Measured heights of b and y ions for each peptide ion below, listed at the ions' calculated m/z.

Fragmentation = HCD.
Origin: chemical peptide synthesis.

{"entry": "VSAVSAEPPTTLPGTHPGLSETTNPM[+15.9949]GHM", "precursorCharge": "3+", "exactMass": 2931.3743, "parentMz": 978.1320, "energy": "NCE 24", "peaks": {"258.145": [8, "b3"], "357.213": [7, "b4"], "444.245": [4, "b5"], "515.282": [6, "b6"], "588.227": [3, "y5"], "644.325": [14, "b7"], "890.393": [7, "y17²⁺"], "1096.509": [4, "y21²⁺"], "1145.036": [100, "y22²⁺"], "1209.557": [9, "y23²⁺"], "1245.075": [4, "y24²⁺"], "1288.591": [23, "y25²⁺"], "1338.126": [2, "y26²⁺"], "1387.598": [3, "y13"], "1779.779": [3, "y17"]}}

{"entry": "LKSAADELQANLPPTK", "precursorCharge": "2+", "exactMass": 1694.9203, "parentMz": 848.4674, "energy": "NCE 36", "peaks": {"147.113": [8, "y1"], "242.186": [11, "b2"], "248.160": [3, "y2"], "329.218": [3, "b3"], "345.213": [18, "y3"], "442.266": [100, "y4"], "555.350": [3, "y5"], "669.393": [3, "y6"], "715.362": [2, "b7"], "740.430": [7, "y7"], "791.925": [3, "y15²⁺"], "868.489": [2, "y8"], "981.573": [3, "y9"], "1110.615": [2, "y10"], "1141.585": [6, "b11"], "1296.679": [6, "y12"], "1454.749": [6, "y14"]}}

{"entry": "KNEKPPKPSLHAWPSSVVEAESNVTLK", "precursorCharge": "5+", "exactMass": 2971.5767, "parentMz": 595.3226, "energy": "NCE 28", "peaks": {"147.113": [4, "y1"], "260.197": [2, "y2"], "361.245": [6, "y3"], "411.745": [1, "b7²⁺"], "431.237": [2, "y8²⁺"], "460.313": [2, "y4"], "495.759": [1, "y9²⁺"], "500.283": [3, "b4"], "505.281": [4, "b13³⁺"], "537.632": [1, "b14³⁺"], "566.642": [3, "b15³⁺"], "594.827": [100, "y11²⁺"], "628.676": [13, "b17³⁺"], "661.388": [16, "y6"], "661.699": [7, "b18³⁺"], "664.378": [3, "b12²⁺"], "704.713": [8, "b19³⁺"], "757.417": [11, "b13²⁺"], "790.430": [14, "y7"], "861.468": [14, "y8"], "892.976": [6, "b16²⁺"], "942.510": [8, "b17²⁺"], "990.510": [8, "y9"], "992.044": [2, "b18²⁺"]}}

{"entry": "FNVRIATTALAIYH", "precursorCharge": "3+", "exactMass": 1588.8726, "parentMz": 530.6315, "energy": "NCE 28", "peaks": {"156.077": [65, "y1"], "252.134": [2, "y4²⁺"], "259.148": [3, "b4²⁺"], "262.119": [16, "b2"], "308.676": [18, "y5²⁺"], "315.690": [3, "b5²⁺"], "319.140": [60, "y2"], "344.195": [3, "y6²⁺"], "351.208": [9, "b6²⁺"], "361.187": [1, "b3"], "394.719": [4, "y7²⁺"], "401.732": [7, "b7²⁺"], "432.224": [36, "y3"], "445.243": [1, "y8²⁺"], "452.256": [8, "b8²⁺"], "487.775": [10, "b9²⁺"], "503.261": [100, "y4"], "517.288": [7, "b4"], "537.303": [1, "y10²⁺"], "544.317": [4, "b10²⁺"], "579.835": [1, "b11²⁺"], "615.354": [5, "y11²⁺"], "616.345": [60, "y5"], "630.372": [5, "b5"], "664.888": [18, "y12²⁺"], "687.382": [27, "y6"], "701.409": [17, "b6"], "721.909": [13, "y13²⁺"], "788.430": [11, "y7"], "802.457": [16, "b7"], "889.478": [5, "y8"], "903.505": [15, "b8"], "960.515": [1, "y9"], "974.542": [36, "b9"], "1087.626": [2, "b10"], "1158.663": [1, "b11"], "1271.747": [1, "b12"]}}